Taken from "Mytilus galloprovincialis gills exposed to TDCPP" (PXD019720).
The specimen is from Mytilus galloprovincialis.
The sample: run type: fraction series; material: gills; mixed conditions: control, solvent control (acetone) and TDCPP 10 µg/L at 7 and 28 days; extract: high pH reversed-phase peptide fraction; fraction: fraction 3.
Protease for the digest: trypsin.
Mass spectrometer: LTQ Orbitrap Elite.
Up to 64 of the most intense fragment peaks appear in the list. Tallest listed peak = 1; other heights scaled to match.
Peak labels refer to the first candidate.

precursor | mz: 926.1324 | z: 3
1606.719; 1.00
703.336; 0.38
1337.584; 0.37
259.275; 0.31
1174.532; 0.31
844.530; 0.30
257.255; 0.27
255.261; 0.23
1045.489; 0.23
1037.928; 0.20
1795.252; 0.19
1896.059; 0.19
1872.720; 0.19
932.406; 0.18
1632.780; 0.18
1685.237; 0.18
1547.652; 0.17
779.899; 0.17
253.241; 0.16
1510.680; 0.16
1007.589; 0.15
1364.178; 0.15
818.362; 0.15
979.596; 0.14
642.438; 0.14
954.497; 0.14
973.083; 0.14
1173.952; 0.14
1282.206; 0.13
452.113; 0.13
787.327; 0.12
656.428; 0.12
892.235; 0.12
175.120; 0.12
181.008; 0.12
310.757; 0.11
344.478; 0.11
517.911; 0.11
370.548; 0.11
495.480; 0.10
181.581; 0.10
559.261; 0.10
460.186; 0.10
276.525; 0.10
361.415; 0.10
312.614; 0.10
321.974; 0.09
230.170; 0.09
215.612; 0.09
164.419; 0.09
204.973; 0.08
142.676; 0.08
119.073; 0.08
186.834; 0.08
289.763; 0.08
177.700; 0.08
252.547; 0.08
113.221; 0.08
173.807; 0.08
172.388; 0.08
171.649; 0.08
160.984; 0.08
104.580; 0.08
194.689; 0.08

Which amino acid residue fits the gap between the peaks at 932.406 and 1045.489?
Gap 113.083: leucine or isoleucine (L/I), residue mass 113.084.

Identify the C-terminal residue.
Arginine, R.

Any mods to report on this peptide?
Yes. Modification(s): a TMT 6/10/11-plex tag on the N-terminus and a TMT 6/10/11-plex tag on K1.

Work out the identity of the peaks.
175.120: y1 | 703.336: y6 | 818.362: y7 | 932.406: y8 | 1045.489: y9 | 1174.532: y10 | 1337.584: y11 | 1606.719: y14 | 844.530: b3 | 1007.589: b4 | 979.596: a4 | 230.170: cleaved tag

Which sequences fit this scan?
[TMT6plex]-K[TMT6plex]QEYYPTAYELNDAQAEER (confident)

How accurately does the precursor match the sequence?
By calculation the m/z is 926.1325, which means an error of -0.1 ppm.